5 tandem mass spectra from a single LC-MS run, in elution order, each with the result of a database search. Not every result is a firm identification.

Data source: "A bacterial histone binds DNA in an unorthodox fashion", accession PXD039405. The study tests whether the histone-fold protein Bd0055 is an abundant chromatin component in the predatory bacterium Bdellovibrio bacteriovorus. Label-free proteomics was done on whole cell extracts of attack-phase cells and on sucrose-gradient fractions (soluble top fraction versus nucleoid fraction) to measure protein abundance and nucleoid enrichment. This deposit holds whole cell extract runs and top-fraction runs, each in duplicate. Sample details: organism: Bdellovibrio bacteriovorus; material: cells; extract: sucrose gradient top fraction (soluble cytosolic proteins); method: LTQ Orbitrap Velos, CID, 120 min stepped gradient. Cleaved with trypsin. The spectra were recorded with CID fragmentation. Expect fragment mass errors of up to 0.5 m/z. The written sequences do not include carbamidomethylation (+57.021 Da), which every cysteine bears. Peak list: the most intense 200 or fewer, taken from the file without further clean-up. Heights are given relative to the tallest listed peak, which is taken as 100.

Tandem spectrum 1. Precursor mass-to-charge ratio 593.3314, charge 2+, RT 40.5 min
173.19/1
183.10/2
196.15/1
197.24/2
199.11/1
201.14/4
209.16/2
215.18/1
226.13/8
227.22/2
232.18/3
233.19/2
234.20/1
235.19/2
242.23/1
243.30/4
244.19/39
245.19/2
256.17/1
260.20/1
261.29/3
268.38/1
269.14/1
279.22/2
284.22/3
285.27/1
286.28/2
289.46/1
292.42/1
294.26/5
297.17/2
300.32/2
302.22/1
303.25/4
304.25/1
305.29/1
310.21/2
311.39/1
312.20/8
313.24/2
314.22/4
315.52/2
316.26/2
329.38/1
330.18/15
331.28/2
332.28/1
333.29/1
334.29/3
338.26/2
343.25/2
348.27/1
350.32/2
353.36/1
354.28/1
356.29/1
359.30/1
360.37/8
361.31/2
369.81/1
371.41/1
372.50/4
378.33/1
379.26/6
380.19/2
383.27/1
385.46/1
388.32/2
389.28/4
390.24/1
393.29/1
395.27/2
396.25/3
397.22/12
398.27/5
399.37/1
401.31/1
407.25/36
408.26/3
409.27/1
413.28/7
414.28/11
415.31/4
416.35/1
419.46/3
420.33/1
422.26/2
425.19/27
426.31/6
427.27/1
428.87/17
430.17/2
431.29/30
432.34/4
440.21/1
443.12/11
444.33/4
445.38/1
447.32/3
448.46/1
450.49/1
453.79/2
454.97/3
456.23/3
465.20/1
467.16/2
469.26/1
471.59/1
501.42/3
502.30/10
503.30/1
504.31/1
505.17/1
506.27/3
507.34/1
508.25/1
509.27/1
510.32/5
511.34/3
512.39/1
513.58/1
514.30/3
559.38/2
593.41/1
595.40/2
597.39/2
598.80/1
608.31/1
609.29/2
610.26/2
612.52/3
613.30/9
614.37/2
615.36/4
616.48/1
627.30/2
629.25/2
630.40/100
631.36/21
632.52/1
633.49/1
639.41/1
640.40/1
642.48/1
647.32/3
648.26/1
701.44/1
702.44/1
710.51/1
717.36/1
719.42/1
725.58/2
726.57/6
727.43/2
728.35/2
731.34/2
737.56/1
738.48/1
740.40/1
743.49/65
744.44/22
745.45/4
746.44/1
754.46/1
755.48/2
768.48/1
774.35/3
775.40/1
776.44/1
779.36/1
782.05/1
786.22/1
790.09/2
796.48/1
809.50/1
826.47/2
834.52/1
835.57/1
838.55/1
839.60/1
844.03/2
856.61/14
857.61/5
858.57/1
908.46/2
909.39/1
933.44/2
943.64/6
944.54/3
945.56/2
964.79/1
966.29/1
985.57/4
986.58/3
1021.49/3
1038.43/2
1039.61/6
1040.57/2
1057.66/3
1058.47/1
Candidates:
  EAEIIAQAGRK, probability 0.99
Peak assignments:
303.25: y2
360.37: y3
431.29: y4
559.38: y5
630.40: y6
743.49: y7
856.61: y8
428.87: y8^2
985.57: y9
201.14: b2
330.18: b3
443.12: b4
286.28: y2-NH3
413.28: y4-H2O
414.28: y4-NH3
613.30: y6-NH3
312.20: b3-H2O
425.19: b4-H2O
1021.49: b10-H2O
361.31: y3 iso1
426.31: b4-H2O iso1
432.34: y4 iso1
614.37: y6-NH3 iso1
631.36: y6 iso1
744.44: y7 iso1
857.61: y8 iso1

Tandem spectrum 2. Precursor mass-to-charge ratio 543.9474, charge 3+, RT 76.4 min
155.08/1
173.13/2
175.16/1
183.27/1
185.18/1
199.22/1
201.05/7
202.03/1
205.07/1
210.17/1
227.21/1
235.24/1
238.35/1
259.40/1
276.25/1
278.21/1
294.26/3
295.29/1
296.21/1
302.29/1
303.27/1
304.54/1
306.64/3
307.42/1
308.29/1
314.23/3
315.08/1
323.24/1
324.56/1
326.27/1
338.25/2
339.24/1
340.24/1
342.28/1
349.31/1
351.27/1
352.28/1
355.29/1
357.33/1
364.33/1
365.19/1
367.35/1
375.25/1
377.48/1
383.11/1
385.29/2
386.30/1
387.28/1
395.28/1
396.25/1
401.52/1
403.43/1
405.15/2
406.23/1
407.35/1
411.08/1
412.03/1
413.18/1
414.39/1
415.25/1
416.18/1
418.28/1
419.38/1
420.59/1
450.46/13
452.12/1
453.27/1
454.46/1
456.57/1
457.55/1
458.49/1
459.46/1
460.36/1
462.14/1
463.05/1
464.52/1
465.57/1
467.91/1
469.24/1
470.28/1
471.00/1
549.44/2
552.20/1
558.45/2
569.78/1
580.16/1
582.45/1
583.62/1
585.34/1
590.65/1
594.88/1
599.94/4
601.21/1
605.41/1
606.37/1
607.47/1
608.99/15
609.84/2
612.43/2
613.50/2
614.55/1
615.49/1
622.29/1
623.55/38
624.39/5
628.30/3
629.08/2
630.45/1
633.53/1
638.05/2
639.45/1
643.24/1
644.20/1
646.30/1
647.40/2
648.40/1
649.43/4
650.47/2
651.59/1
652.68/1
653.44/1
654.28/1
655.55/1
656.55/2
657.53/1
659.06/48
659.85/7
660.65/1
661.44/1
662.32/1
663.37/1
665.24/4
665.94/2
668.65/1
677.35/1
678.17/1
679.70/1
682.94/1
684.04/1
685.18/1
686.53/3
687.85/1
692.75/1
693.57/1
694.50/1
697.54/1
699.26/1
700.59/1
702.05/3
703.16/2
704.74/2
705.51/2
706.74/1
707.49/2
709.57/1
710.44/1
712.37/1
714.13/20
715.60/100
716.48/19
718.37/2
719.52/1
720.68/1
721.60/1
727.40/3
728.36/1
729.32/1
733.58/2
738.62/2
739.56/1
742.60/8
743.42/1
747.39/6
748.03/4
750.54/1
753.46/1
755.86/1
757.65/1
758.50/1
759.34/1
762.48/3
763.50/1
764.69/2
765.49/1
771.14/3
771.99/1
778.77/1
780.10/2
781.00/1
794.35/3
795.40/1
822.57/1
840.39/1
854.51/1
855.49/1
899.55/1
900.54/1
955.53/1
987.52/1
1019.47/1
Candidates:
  AELAYLNHAELSGNK, probability 0.99
Peak assignments:
405.15: y4
647.40: y6
623.55: y11^2
659.06: y12^2
715.60: y13^2
780.10: y14^2
201.05: b2
314.23: b3
385.29: b4
742.60: b14^2
173.13: a2
386.30: b4 iso1
406.23: y4 iso1
648.40: y6 iso1

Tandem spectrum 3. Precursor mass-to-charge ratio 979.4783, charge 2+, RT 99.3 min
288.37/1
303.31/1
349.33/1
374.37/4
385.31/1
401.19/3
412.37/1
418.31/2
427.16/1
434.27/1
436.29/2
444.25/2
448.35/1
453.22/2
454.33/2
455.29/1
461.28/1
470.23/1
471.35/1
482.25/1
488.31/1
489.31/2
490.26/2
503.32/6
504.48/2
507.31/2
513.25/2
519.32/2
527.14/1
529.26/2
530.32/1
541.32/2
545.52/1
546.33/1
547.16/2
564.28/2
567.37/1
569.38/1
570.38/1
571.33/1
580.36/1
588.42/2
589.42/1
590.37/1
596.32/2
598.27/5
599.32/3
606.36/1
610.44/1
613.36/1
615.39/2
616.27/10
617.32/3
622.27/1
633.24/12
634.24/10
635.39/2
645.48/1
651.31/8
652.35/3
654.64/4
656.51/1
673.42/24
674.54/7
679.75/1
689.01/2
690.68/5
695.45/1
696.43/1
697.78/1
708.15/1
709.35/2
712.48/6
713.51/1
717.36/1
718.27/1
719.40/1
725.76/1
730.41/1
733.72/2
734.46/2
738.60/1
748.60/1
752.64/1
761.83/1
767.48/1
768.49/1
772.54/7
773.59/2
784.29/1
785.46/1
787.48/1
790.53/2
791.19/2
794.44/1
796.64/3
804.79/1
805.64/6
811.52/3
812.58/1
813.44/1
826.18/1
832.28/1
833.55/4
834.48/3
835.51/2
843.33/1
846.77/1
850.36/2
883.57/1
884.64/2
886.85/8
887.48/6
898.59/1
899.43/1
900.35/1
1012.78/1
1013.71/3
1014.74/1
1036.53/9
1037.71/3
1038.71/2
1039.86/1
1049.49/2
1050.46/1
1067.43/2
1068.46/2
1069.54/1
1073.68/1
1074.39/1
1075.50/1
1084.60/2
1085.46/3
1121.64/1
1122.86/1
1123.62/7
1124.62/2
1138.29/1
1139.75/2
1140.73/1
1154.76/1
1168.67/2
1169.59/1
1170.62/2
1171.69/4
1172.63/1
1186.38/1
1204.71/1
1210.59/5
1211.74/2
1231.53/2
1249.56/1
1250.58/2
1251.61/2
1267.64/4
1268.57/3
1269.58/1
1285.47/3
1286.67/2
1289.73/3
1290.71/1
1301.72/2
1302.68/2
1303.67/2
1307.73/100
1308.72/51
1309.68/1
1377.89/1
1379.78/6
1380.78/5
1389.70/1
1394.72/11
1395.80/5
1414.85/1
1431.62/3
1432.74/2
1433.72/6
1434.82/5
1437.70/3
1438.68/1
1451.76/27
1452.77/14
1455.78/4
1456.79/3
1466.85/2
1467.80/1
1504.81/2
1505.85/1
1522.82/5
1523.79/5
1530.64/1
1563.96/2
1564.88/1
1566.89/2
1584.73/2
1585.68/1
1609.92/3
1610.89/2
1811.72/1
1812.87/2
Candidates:
  ANYSAGSPSSYTVGLEAGVK, probability 0.99
Peak assignments:
374.37: y4
503.32: y5
616.27: y6
673.42: y7
772.54: y8
1036.53: y10
1123.62: y11
1210.59: y12
1307.73: y13
1394.72: y14
1451.76: y15
1522.82: y16
1609.92: y17
886.85: y18^2
507.31: b5
564.28: b6
651.31: b7
1085.46: b11
1285.47: b13
1455.78: b15
1584.73: b16
1289.73: y13-H2O
1433.72: y15-H2O
490.26: b5-NH3
633.24: b7-H2O
1067.43: b11-H2O
1267.64: b13-H2O
1437.70: b15-H2O
504.48: y5 iso1
617.32: y6 iso1
652.35: b7 iso1
674.54: y7 iso1
773.59: y8 iso1
1037.71: y10 iso1
1124.62: y11 iso1
1211.74: y12 iso1
1286.67: b13 iso1
1308.72: y13 iso1
1395.80: y14 iso1
1452.77: y15 iso1
1456.79: b15 iso1
1523.79: y16 iso1
1585.68: b16 iso1
1610.89: y17 iso1

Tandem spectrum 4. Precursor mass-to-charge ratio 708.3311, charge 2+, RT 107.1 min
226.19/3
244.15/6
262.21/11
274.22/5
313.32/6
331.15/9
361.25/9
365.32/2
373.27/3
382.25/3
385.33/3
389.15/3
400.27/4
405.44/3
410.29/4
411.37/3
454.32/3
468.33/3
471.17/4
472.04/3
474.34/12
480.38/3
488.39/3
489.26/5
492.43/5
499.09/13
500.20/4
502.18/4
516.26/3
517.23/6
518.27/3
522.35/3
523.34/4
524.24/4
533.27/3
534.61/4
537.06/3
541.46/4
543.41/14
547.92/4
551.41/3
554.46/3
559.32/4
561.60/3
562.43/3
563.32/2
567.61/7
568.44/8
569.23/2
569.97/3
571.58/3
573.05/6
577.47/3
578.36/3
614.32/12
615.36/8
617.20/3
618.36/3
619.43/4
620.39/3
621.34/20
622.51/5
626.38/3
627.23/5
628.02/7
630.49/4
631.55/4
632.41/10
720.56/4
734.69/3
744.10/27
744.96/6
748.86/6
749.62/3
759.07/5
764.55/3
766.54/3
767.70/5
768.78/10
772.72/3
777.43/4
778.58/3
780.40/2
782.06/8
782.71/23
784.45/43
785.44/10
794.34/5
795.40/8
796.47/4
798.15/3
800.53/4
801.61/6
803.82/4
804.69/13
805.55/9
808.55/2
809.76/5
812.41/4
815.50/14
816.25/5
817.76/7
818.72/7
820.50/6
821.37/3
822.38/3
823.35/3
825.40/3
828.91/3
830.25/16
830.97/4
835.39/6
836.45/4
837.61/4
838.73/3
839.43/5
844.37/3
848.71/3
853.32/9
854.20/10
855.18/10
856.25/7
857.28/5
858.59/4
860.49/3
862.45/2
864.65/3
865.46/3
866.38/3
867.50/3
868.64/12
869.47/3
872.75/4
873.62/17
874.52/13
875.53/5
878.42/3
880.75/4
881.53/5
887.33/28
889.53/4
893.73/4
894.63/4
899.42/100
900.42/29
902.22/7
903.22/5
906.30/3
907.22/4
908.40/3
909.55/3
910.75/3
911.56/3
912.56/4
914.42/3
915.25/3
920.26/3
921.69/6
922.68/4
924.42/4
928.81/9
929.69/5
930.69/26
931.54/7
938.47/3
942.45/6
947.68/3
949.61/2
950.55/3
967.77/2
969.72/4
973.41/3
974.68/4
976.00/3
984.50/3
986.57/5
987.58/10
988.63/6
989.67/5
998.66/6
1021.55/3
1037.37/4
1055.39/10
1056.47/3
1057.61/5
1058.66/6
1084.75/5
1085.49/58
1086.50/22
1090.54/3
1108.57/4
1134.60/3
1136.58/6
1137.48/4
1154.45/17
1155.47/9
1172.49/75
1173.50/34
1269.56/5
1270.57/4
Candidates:
  SGVSWDYM[Oxidation]IVDK, probability 0.99
Peak assignments:
262.21: y2
361.25: y3
474.34: y4
621.34: y5
784.45: y6
899.42: y7
1085.49: y8
543.41: y8^2
1172.49: y9
331.15: b4
517.23: b5
632.41: b6
795.40: b7
942.45: b8
1055.39: b9
1154.45: b10
1269.56: b11
614.32: b6-H2O
924.42: b8-H2O
489.26: a5
622.51: y5 iso1
785.44: y6 iso1
796.47: b7 iso1
900.42: y7 iso1
1056.47: b9 iso1
1086.50: y8 iso1
1173.50: y9 iso1
1270.57: b11 iso1

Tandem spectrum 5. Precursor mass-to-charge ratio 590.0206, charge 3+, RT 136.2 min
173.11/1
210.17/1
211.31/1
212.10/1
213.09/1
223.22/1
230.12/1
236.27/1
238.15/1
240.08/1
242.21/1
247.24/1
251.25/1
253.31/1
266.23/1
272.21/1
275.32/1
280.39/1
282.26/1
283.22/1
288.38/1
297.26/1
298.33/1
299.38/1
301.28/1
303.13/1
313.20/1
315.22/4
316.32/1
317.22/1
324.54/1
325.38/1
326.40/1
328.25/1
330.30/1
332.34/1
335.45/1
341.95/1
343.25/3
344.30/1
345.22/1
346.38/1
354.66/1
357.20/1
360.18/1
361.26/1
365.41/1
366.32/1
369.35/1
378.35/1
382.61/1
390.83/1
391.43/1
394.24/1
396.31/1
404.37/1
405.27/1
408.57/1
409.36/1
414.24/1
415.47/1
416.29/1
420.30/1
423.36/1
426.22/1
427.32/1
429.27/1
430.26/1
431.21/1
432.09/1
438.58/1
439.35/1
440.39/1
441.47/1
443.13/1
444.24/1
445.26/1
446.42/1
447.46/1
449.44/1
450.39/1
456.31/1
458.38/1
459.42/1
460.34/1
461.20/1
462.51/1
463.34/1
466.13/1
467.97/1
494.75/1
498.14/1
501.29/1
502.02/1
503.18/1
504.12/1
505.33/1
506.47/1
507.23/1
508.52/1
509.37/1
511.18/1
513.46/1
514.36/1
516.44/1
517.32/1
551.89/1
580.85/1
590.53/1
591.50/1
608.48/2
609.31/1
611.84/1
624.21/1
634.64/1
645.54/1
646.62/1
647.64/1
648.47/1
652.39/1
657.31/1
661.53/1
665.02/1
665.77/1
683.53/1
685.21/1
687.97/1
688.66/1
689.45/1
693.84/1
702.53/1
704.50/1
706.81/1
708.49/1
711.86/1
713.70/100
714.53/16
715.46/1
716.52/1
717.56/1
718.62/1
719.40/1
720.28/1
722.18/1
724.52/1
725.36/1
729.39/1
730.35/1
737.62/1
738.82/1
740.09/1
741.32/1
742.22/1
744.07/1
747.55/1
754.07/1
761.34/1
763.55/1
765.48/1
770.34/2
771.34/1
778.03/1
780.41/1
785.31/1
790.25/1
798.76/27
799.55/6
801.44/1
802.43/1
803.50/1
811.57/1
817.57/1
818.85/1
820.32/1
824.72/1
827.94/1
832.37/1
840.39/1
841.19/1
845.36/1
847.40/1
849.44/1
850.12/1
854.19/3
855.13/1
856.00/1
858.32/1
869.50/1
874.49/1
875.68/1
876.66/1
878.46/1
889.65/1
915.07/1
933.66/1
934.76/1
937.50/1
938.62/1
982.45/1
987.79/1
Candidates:
  ATGIPLIDLGVAAMLGKK, probability 0.60
Peak assignments:
608.48: y12^2
713.70: y14^2
798.76: y16^2
343.25: b4